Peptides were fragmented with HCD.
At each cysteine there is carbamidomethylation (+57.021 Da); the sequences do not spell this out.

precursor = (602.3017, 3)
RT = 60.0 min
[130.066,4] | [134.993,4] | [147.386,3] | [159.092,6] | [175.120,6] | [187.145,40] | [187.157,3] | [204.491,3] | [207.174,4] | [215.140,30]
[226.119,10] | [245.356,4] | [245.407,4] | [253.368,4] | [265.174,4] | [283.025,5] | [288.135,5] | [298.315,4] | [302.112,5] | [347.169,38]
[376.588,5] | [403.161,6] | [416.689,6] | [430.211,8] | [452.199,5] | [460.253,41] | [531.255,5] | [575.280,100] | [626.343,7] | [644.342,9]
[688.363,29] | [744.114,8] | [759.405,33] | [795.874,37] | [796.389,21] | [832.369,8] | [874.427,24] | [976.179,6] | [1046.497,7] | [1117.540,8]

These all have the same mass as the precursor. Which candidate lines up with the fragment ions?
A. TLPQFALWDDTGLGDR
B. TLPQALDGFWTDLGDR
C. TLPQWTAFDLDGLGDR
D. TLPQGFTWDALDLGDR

Answer D: TLPQGFTWDALDLGDR.

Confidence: 0.99
Marked peaks: 159.09 imm W; 175.12 y1; 187.15 a2; 215.14 b2; 226.12 internal-PQ; 288.14 internal-TW; 302.11 internal-WD; 347.17 y3; 403.16 internal-TWD; 430.21 internal-PQGF; 460.25 y4; 531.26 internal-PQGFT; 575.28 y5; 644.34 b6; 688.36 y6; 759.41 y7; 874.43 y8; 1046.50 b9; 1117.54 b10